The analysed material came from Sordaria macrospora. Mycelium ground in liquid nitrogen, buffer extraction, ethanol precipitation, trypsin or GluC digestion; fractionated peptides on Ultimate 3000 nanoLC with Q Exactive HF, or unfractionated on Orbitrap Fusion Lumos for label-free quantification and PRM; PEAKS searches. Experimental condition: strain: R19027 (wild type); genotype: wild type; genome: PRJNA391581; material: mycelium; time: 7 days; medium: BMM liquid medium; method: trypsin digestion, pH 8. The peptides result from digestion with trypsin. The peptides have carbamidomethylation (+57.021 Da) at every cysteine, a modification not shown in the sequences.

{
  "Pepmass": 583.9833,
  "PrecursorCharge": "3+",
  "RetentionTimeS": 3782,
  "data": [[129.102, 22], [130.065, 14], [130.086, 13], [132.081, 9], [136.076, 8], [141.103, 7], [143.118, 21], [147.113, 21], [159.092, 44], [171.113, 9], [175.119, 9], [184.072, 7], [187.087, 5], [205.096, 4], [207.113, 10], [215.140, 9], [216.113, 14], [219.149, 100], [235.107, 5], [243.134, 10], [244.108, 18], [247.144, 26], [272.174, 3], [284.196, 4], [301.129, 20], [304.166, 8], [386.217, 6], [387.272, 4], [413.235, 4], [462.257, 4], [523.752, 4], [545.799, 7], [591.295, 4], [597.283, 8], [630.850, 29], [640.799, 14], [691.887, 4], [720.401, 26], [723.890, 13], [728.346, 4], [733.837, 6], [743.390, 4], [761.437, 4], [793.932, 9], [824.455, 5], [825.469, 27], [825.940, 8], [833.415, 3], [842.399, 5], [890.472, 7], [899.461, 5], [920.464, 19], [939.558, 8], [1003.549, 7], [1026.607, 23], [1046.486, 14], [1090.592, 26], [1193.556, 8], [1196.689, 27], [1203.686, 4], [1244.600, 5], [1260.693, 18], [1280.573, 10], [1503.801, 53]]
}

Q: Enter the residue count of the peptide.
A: Peptide length = 15 residues.

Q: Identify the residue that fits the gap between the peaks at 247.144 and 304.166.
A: Gap of 57.022 observed, consistent with residue mass 57.021 for glycine (G).

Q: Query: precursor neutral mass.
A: It comes to 1748.928 Da, via (m/z − 1.00728) × 3.

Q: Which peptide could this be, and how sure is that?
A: VFGWGLSLERPTM[Oxidation]IK (confidence 99%)

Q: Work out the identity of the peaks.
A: 147.11 (y1) | 761.44 (y6) | 890.47 (y7) | 1003.55 (y8) | 1090.59 (y9) | 545.80 (y9^2) | 1203.69 (y10) | 1260.69 (y11) | 630.85 (y11^2) | 723.89 (y12^2) | 1503.80 (y13) | 825.94 (y14^2) | 247.14 (b2) | 304.17 (b3) | 129.10 (y1-H2O) | 130.09 (y1-NH3) | 939.56 (y8-CH4SO) | 743.39 (y13-H2O^2) | 793.93 (y14-CH4SO^2) | 219.15 (a2) | 205.10 (int(FG)) | 215.14 (int(LE-CO)) | 216.11 (int(GW-CO)) | 243.13 (int(LE)) | 244.11 (int(GW)) | 301.13 (int(GWG)) | 159.09 (imm. W)
Probable second peptide in the scan: GLIWSFGFNHEESVK, 3+, precursor 583.96. Ions: 171.11 (b2) | 284.20 (b3) | 462.26 (y4) | 591.30 (y5) | 842.40 (y7) | 1046.49 (y9) | 1193.56 (y10)